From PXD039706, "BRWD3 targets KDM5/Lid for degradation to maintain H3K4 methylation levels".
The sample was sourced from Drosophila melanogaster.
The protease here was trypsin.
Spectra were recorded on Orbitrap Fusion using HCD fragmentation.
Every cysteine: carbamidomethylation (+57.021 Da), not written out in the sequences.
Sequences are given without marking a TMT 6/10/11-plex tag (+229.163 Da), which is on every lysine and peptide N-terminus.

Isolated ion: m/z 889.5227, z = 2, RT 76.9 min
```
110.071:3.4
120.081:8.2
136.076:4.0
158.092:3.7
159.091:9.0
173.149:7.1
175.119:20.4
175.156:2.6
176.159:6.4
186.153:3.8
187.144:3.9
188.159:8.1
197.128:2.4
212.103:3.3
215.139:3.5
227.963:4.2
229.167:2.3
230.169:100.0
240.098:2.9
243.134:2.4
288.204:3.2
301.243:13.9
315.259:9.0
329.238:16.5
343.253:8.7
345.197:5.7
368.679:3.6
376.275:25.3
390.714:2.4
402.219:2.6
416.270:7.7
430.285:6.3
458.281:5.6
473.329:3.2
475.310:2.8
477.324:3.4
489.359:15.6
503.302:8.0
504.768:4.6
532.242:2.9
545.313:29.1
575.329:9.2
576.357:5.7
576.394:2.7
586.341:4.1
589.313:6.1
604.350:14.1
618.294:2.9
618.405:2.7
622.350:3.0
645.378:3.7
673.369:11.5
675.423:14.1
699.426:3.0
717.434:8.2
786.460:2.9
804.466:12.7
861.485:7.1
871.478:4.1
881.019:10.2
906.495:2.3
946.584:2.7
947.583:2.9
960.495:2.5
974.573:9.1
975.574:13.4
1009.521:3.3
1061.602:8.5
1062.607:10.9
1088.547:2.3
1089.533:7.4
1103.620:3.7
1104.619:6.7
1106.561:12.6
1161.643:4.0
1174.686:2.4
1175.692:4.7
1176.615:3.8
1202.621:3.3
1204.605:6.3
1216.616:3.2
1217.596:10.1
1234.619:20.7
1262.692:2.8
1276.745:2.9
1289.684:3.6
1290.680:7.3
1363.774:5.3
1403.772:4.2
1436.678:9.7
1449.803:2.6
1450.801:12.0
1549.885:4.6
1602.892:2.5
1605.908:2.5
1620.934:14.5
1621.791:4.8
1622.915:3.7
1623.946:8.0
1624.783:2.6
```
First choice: VSSTLSGLEGELK - 99%
Chemical formula: C72[13C]8H138N16[15N]2O26
Calculated monoisotopic mass: 1777.0239 Da
Precursor mass error: +3.9 ppm
Intensity explained: 42%
Cleavages seen: 12 of 12
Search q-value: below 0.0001
Precursor neutral mass: 1777.031 Da
Order taken from the database: none
Ion assignments: y1 at 376.275 | y2 at 489.359 | y3 at 618.405 | y4 at 675.423 | y8 at 1061.602 | y9 at 1174.686 | y12 at 1449.803 | b1 at 329.238 | b2 at 416.270 | b3 at 503.302 | b4 at 604.350 | b5 at 717.434 | b6 at 804.466 | b7 at 861.485 | b8 at 974.573 | b9 at 1103.620 | b11 at 1289.684 | y11-NH3++ at 673.369 | b4-H2O at 586.341 | b5-H2O at 699.426 | b6-H2O at 786.460 | a1 at 301.243 | a3 at 475.310 | a4 at 576.357 | intact tag at 230.169 | y8 isotope at 1062.607